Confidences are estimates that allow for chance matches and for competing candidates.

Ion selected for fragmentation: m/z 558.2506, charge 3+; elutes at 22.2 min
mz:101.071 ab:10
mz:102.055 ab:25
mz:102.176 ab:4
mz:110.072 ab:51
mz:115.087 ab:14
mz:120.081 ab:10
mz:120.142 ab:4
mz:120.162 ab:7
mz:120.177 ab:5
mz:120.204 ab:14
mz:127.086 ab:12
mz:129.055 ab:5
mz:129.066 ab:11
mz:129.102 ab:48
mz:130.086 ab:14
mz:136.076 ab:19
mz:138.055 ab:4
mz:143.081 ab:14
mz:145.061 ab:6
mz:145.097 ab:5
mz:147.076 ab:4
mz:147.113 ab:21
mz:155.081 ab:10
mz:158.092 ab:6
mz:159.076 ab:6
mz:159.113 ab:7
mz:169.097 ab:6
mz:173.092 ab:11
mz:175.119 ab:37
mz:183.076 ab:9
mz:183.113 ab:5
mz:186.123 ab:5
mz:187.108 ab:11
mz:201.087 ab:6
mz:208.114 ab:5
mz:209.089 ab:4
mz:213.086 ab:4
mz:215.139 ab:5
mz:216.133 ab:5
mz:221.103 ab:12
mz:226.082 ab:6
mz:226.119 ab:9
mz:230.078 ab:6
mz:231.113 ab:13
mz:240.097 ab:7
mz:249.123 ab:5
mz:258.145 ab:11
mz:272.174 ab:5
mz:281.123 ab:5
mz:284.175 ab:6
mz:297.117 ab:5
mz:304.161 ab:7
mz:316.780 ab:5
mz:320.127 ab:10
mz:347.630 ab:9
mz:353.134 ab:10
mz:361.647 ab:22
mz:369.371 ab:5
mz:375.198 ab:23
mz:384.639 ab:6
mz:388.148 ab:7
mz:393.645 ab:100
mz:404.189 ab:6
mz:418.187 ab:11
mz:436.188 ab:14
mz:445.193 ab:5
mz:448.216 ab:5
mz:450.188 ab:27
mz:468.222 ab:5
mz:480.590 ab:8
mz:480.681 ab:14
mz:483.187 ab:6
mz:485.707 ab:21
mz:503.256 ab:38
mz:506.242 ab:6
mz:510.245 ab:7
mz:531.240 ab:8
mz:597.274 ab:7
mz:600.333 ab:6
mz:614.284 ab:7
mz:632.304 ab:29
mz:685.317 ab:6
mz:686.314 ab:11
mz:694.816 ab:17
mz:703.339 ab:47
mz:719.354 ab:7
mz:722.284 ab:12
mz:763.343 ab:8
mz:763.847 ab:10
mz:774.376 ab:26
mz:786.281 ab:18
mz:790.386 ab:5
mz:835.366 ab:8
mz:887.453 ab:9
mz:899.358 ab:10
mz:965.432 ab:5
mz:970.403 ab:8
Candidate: M(ox)HDRDDLAAEQAER - probable, 95%
Mods: oxidation on M1
Molecular formula: C65H105N23O27S
Mass error: +1.7 ppm
Matched intensity: 54%
Species: Drosophila melanogaster
Observed mass: 1671.730 Da
Residues the ladder does not order: D3-D6
Matched peaks: imm. Q at 101.071, imm. E at 102.055, imm. H at 110.072, internal AA-CO at 115.087, internal AA at 143.081, y1-NH3 at 158.092, internal AE-CO at 173.092, y1 at 175.119, internal AE-H2O at 183.076, internal AE at 201.087, b2-CH4SO at 221.103, y2 at 304.161, y3 at 375.198, b6-H2O^2 at 384.639, b6^2 at 393.645, b7^2 at 450.188, b8^2 at 485.707, y4 at 503.256, y5-H2O at 614.284, y5 at 632.304, y6-H2O at 685.317, y6-NH3 at 686.314, y12^2 at 694.816, y6 at 703.339, b6-CH4SO at 722.284, y13^2 at 763.343, y13^2 13C at 763.847, y7 at 774.376, b6 at 786.281, b7-CH4SO at 835.366, y8 at 887.453, b7 at 899.358, b8 at 970.403

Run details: Species of origin: Drosophila melanogaster. Proteins were subjected to digestion with trypsin. MS instrument: Q Exactive | fragmentation: HCD.